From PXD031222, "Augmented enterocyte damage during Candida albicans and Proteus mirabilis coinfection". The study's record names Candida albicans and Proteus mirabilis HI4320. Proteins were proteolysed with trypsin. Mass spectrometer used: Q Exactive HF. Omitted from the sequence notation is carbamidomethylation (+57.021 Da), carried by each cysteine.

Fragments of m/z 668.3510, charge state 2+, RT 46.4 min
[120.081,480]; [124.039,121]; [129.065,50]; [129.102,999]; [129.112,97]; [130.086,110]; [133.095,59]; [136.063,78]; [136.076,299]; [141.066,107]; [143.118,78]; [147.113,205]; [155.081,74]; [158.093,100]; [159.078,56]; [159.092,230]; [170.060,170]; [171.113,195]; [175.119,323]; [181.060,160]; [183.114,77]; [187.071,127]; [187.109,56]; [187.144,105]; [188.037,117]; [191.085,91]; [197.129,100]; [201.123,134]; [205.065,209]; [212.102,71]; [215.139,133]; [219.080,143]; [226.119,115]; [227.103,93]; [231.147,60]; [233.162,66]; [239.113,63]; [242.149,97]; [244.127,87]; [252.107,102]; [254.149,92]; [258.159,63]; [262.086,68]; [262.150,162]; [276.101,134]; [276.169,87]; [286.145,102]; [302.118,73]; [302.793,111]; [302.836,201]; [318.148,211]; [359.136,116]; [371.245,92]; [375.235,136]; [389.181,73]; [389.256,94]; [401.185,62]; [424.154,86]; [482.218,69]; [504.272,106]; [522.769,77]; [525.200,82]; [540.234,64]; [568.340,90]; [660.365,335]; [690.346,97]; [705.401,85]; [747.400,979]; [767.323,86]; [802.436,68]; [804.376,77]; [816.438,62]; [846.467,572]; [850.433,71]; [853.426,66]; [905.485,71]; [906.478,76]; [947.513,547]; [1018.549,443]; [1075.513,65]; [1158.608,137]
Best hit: IGM(+15.99)ATVSGVEISR [99%]
Molecular formula: C55H98N16O20S; Mass error: +0.8 ppm; Share of listed intensity explained: 40%; Bond coverage: 10 of 12; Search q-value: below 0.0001; From protein: Ribosome-binding factor A (rbfA, B4F2C0); Species: Proteus mirabilis; Observed mass: 1334.687 Da; Residues whose order the peaks leave open: I1-G2, G8-V9
Fragment matches:
* 129.112 = Imm-R
* 143.118 = a2
* 158.093 = y1-NH3
* 171.113 = b2
* 175.119 = y1
* 226.119 = int. VSG-H2O
* 244.127 = int. VSG
* 254.149 = b3-CH4SO
* 262.150 = y2
* 276.101 = int. GM(+15.99)A
* 318.148 = b3
* 375.235 = y3
* 389.181 = b4
* 504.272 = y4
* 660.365 = y6
* 747.400 = y7
* 846.467 = y8
* 947.513 = y9
* 1018.549 = y10
* 1158.608 = y12-CH4SO